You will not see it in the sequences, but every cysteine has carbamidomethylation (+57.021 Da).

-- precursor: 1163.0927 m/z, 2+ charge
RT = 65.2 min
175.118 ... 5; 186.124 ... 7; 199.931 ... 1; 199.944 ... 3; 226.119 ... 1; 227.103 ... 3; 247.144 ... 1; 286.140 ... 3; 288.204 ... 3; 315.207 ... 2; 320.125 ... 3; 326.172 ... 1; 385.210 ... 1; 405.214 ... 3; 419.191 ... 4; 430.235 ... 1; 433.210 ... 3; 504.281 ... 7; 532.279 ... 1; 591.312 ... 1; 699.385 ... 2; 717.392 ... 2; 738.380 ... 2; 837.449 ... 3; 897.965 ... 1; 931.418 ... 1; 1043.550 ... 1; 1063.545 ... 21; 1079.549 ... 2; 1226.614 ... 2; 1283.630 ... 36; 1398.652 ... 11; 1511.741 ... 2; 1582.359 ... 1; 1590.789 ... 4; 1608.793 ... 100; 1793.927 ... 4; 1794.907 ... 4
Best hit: VFDGLGKPIDGYPEVFSSELR
Confidence in the match: 99%
Alternative assignments: none
Mods: none
Monoisotopic mass: 2324.1689 Da
Precursor mass error: +0.9 ppm
From protein: V-type ATP synthase beta chain (atpB, A0A0B7GQB5)
Position in protein: 90-110
Stretches of unproven order: V1-F2, D3-G4, G6-K7, P13-E14, S18-E19
What each peak is:
175.118	y1
288.204	y2
504.281	y4
591.312	y5
738.380	y6
837.449	y7
1063.545	y9
1226.614	y10
1283.630	y11
1398.652	y12
1511.741	y13
1608.793	y14
1793.927	y16
247.144	b2
419.191	b4
532.279	b5
717.392	b7
1590.789	y14-H2O
699.385	b7-H2O
186.124	int GK
227.103	int PE
286.140	int DGL
320.125	int FDG
326.172	int PID
433.210	int FDGL

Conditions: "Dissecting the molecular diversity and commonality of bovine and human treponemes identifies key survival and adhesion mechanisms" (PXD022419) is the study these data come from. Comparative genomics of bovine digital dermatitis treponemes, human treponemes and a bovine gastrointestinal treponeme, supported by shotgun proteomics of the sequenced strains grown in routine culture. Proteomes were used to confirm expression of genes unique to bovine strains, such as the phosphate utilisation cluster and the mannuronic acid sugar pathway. Recorded for this sample: organism: Treponema phagedenis; material: cell pellet. Proteolysis: trypsin. Data were collected on Q Exactive.